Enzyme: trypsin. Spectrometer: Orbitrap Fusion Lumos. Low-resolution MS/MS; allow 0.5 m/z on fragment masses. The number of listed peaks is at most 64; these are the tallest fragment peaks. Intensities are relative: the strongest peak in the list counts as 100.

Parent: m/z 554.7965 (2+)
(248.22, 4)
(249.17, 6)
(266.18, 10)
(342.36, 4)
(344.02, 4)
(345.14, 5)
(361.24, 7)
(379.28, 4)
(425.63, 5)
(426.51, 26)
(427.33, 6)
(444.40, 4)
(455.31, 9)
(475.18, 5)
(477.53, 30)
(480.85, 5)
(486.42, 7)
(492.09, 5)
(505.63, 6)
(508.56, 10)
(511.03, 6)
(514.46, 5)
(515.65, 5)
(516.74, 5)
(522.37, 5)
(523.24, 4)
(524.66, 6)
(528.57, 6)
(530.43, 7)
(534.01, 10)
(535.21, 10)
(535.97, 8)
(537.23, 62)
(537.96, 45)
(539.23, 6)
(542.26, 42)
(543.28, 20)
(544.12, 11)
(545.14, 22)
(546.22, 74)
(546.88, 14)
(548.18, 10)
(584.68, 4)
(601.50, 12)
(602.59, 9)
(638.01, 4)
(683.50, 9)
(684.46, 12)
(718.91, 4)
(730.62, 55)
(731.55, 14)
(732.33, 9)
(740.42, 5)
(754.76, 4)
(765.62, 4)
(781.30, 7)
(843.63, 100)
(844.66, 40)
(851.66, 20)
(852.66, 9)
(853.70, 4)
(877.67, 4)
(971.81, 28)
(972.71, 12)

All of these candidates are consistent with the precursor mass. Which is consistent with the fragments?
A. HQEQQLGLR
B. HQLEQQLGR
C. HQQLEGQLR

HQLEQQLGR, candidate B. Totals of matched b and y ions: 6 for A, 10 for B and 5 for C.

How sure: confident, 99%
Peak labels: {"b2-H2O": 248.22, "b2-NH3": 249.17, "b2": 266.18, "b3-H2O": 361.24, "b3": 379.28, "b4": 508.56, "precursor-H2O(2+)": 546.22, "y5": 601.50, "y6": 730.62, "y6 iso1": 731.55, "y7": 843.63, "y7 iso1": 844.66, "b7": 877.67, "y8": 971.81, "y8 iso1": 972.71}